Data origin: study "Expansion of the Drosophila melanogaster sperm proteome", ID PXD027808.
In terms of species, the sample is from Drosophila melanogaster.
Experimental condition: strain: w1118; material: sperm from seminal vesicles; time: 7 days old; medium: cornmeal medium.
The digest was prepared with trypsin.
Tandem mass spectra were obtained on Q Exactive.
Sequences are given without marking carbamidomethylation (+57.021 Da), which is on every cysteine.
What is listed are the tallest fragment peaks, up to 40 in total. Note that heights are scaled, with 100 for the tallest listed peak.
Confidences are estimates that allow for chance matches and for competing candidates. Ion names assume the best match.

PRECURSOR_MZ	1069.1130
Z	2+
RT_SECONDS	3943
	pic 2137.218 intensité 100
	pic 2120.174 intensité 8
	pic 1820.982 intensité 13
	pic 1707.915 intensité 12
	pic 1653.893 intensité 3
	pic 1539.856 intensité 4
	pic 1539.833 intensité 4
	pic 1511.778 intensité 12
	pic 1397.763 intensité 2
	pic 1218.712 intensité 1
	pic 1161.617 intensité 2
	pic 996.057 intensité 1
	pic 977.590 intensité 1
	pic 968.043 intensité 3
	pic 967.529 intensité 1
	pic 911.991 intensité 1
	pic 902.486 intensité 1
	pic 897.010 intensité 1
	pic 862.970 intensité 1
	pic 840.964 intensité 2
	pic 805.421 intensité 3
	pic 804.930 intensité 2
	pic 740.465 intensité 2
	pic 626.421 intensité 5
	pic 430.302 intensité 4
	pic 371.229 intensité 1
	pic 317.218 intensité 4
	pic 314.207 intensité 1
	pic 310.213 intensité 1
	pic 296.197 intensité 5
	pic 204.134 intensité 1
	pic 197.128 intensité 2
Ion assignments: y2 +GK = 204.134 | y3 +L = 317.218 | y4 +L = 430.302 | y6 +PV = 626.421 | y7 +N = 740.465 | y11 = 1218.712 | y14 +PSH = 1539.856 | y15 +N = 1653.893 | y16(2+) +A = 862.970 | b3 +ITV = 314.207 | b11 = 1161.617 | b13 +HV = 1397.763 | b14 +N = 1511.778 | b15(2+) +P = 804.930 | b16 +V = 1707.915 | b17 +L = 1820.982 | b18(2+) +L = 967.529 | b19(2+) +G = 996.057 | b2-H2O = 197.128 | b3-H2O = 296.197 | b9-NH3 = 902.486 | precursor = 2137.218 | internal-PVL = 310.213 | internal-TVVA = 371.229
Call: ITVVANPSHLEHVNPVLLGK
Est. probability: 0.99
Elemental formula: C97H161N27O27
Calculated monoisotopic mass: 2136.2055 Da
Matched intensity: 89%
Backbone bonds with an ion: 13 of 19
Order taken from the database: I1-V3, P7-H9, L10-E11, H12-V13